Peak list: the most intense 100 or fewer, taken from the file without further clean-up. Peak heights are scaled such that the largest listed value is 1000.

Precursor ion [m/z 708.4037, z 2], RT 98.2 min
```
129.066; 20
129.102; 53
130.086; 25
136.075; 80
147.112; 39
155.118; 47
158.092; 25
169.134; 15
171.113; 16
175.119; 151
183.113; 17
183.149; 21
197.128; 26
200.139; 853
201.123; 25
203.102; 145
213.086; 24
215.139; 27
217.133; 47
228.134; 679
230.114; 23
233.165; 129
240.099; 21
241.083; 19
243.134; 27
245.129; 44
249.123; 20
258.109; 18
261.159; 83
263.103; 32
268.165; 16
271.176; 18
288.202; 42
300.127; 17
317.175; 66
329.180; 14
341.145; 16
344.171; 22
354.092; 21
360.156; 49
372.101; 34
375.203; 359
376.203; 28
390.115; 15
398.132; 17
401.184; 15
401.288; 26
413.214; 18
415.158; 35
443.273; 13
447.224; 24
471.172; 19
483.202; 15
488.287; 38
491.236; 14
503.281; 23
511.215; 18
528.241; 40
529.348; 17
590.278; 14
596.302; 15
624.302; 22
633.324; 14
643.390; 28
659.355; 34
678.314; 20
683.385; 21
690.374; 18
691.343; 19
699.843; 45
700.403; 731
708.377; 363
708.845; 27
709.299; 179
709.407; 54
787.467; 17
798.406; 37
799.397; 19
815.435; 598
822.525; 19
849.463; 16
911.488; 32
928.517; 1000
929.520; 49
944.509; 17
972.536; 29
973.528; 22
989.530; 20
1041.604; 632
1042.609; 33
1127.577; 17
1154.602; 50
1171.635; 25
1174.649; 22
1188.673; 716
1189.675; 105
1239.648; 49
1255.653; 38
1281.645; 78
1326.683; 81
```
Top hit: [+57.0215]-GLFIIDGNQILR
How sure: 70%
Peaks accounted for:
* 175.119 = y1
* 288.202 = y2
* 401.288 = y3
* 529.348 = y4
* 643.390 = y5
* 700.403 = y6
* 815.435 = y7
* 928.517 = y8
* 1041.604 = y9
* 1188.673 = y10
* 228.134 = b2
* 375.203 = b3
* 488.287 = b4
* 158.092 = y1-NH3
* 271.176 = y2-NH3
* 683.385 = y6-NH3
* 798.406 = y7-NH3
* 911.488 = y8-NH3
* 1171.635 = y10-NH3
* 200.139 = a2
* 233.165 = int LF-CO
* 261.159 = int LF
* 413.214 = int GNQI
* 415.158 = int DGNQ
* 376.203 = b3 isotope
* 929.520 = y8 isotope
* 1042.609 = y9 isotope
* 1189.675 = y10 isotope

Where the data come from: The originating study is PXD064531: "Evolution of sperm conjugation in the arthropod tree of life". The sample: organism: Cuerna striata; material: spermatostyles (pooled from several males); extract: SDS-PAGE gel slice, in-gel tryptic digest; fraction: gel slice 4. The proteins underwent trypsin digestion. MS used: Orbitrap Fusion Lumos.